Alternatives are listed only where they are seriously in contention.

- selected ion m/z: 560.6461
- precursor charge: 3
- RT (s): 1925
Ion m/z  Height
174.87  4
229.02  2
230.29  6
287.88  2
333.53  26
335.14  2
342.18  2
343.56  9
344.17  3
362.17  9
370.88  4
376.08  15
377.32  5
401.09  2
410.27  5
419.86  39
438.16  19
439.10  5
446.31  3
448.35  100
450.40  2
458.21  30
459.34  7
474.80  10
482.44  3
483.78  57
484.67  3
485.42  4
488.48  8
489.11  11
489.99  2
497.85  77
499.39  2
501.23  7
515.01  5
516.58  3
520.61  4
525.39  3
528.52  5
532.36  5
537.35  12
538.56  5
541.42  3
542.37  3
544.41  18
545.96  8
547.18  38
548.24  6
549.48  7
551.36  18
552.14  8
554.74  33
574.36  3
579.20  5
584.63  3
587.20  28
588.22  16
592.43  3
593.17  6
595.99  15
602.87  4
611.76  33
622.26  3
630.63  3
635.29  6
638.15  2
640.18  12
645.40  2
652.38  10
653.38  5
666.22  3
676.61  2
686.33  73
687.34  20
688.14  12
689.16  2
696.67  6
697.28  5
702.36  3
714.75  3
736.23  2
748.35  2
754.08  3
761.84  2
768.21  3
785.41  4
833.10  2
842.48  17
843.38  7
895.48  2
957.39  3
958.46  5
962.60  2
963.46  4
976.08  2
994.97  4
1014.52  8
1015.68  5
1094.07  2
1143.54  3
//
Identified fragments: 458.21 y4, 587.20 y5, 686.33 y6, 343.56 y6 2+, 785.41 y7, 842.48 y8, 957.39 y9, 1014.52 y10, 1143.54 y11, 438.16 b2, 537.35 b3, 666.22 b4, 333.53 b4 2+, 362.17 b5 2+, 419.86 b6 2+, 895.48 b7, 448.35 b7 2+, 497.85 b8 2+, 547.18 b9 2+, 611.76 b10 2+, 640.18 b11 2+, 410.27 a2, 554.74 p-H2O 3+, 459.34 y4 isotope, 687.34 y6 isotope, 843.38 y8 isotope, 1015.68 y10 isotope
Candidate peptides:
1. (tmt)-AHVEGDGVVEGIIR (99%)
Mods: a TMT 6/10/11-plex tag on the N-terminus | Formula: C70[13C]4H123N20[15N]O23 | Calculated mass: 1678.9205 Da | Error: -2.4 ppm | Bond coverage: 10 of 13 | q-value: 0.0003 | From protein: Structural maintenance of chromosomes flexible hinge domain-containing protein 1 (SMCHD1, A6NHR9) | Position in protein: 415-428 | Species: Homo sapiens

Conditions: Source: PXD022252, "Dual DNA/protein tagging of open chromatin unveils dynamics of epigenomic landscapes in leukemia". Sample: Homo sapiens. Biotin-labelled nuclear lysates enriched on streptavidin beads, on-bead LysC/trypsin digestion, TMT labelling, pooling, basic reversed-phase fractionation into 24 fractions; nanoLC on Accucore C18, Orbitrap Fusion with SPS-MS3 TMT quantification. The protease used was trypsin. Data were collected with CID fragmentation on LTQ Orbitrap. Fragment masses are of low resolution, good to about 0.5 m/z.